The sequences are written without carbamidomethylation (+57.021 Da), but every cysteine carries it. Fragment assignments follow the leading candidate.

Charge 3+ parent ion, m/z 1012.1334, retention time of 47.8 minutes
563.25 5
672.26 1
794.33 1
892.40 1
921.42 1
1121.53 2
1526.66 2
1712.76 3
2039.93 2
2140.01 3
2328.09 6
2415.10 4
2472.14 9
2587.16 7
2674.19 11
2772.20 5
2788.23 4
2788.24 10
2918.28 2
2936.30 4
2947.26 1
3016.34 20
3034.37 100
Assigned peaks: 1526.66 is y13, 1712.76 is y15 +SV, 2140.01 is y19, 2328.09 is y21 +ST, 2415.10 is y22 +S, 2472.14 is y23 +G, 2587.16 is y24 +D, 2674.19 is y25 +S, 2788.24 is y26 +N, 563.25 is b5, 794.33 is b8 +GSS, 2918.28 is y27-NH3, 3034.37 is precursor
Putative peptide: VFNSDGSSTVTVQSVGDTHHFDVNQDNK 0.90
Chemical formula: C127H192N38O49
Precursor mass error: +2.7 ppm
Neutral mass: 3033.378 Da

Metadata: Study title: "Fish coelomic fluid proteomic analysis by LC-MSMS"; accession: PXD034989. Whole fluids stacked on NuPAGE gel and in-gel trypsin digested; HPLC fractions digested in solution. nanoLC on Aurora C18 column with 120 min (fluids) or 40 min (fractions) gradient, timsTOF Pro PASEF DDA. Cleavage enzyme: trypsin. MS used: timsTOF Pro.